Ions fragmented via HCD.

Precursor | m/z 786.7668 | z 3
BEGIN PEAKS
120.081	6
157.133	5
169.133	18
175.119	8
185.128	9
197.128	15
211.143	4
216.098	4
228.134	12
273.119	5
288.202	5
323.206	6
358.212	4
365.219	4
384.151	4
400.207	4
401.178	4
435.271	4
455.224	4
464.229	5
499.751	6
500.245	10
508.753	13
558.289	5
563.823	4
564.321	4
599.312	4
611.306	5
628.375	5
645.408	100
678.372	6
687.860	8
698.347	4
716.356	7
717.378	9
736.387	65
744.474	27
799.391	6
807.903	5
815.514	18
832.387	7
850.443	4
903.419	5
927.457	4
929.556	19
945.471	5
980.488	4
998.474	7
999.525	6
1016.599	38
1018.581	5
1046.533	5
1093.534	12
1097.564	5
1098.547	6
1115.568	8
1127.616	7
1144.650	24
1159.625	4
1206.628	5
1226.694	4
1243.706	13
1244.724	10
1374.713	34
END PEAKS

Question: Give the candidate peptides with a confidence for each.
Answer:
  IASGTSAQTQAVVQSNAVPLFLR	99%

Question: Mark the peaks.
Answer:
120.081  Imm-F
157.133  a2+
169.133  int(VP-CO)
175.119  y1+
185.128  b2+
197.128  int(VP)
211.143  int(PL)
216.098  int(QS)
228.134  int(VQ)
273.119  int(SNA)
288.202  y2+
323.206  y5++
358.212  int(PLF)
401.178  int(QSNA)
435.271  y3+
563.823  y10-H2O++
564.321  y10-H2O++ 13C
628.375  y5-NH3+
645.408  y5+
698.347  b8-H2O+
716.356  b8+
744.474  y6+
799.391  b9-H2O+
815.514  y7+
927.457  b10-H2O+
929.556  y8+
945.471  b10+
1097.564  b12-H2O+
1098.547  b12-NH3+
1115.568  b12+
1127.616  y10-NH3+
1144.650  y10+
1226.694  y11-NH3+
1243.706  y11+

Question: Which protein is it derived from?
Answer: Importin subunit alpha-4 (KPNA3, O00505), residues 142 to 164.

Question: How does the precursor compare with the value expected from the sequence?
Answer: The calculated m/z is 786.7640, so the error is +3.5 ppm.

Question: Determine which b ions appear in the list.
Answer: b2, b8, b10 and b12.

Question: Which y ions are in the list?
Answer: y1, y2, y3, y5, y6, y7, y8, y10 and y11.